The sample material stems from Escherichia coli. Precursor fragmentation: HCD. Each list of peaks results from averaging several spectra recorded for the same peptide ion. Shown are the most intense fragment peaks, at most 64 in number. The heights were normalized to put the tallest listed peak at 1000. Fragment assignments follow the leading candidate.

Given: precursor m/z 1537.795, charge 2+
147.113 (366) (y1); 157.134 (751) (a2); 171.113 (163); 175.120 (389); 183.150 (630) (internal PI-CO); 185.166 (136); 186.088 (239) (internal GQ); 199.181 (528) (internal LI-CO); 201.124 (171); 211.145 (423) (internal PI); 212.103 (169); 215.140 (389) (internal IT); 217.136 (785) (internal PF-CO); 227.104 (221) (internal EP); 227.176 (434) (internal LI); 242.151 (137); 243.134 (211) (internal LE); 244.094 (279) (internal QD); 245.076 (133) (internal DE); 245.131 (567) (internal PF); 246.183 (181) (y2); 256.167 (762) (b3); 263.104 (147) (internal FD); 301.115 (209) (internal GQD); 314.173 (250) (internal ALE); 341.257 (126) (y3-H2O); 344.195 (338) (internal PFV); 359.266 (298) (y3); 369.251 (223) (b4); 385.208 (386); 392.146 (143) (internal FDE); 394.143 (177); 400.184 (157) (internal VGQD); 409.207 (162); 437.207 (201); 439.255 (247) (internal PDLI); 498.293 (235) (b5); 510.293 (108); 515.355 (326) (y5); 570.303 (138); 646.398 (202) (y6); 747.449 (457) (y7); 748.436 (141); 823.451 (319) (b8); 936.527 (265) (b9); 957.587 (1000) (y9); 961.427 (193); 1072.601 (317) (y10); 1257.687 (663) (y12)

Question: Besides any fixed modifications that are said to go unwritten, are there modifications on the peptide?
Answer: Yes. Modification entry: oxidation on M10.

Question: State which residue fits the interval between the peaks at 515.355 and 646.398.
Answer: Gap 131.043: methionine (M), residue mass 131.040.

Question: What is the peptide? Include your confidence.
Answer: AIALEPDLIM(+15.99)FDEPFVGQDPITMGVLVK
Chance of being right: 98%